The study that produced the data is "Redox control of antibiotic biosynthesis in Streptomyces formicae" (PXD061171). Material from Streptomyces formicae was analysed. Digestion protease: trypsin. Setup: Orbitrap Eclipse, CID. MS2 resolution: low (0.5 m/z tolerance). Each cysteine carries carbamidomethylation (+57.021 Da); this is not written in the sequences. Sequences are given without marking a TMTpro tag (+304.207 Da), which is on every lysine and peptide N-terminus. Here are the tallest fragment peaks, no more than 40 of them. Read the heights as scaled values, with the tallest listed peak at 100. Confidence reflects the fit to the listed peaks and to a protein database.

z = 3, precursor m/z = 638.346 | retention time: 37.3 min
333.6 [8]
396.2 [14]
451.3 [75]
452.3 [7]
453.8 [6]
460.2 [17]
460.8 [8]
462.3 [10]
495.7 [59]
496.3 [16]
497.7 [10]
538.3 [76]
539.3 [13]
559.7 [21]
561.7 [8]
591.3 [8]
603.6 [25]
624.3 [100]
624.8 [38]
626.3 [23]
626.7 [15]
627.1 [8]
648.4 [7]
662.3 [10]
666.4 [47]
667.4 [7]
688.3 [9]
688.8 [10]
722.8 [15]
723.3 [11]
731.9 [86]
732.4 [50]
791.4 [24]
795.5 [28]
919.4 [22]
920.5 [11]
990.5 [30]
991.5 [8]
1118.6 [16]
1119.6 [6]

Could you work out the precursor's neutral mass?
Take the m/z, subtract 1.00728, multiply what remains by 3, and you get 1912.016 Da.

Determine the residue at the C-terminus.
K, lysine.

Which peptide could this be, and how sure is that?
ASQAEQAQEQSK
Confidence: almost certain

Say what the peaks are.
y(1) at 451.3, y(2) at 538.3, y(3) at 666.4, y(3)^2+ at 333.6, y(4) at 795.5, y(5)^2+ at 462.3, y(6)^2+ at 497.7, y(7)^2+ at 561.7, y(8)^2+ at 626.3, b(3) at 591.3, b(5) at 791.4, b(5)^2+ at 396.2, b(6) at 919.4, b(6)^2+ at 460.2, b(7) at 990.5, b(7)^2+ at 495.7, b(8) at 1118.6, b(8)^2+ at 559.7, b(9)^2+ at 624.3, b(10)^2+ at 688.8, b(11)^2+ at 731.9, y(3)-18 at 648.4, b(11)-18^2+ at 722.8, b(4) or y(9)^2+ at 662.3, y(1) isotope at 452.3, y(2) isotope at 539.3, y(3) isotope at 667.4, b(6) isotope at 920.5, b(7) isotope at 991.5, b(8) isotope at 1119.6

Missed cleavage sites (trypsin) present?
Zero.

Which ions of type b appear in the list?
b3, b5, b6, b7, b8, b9, b10 and b11.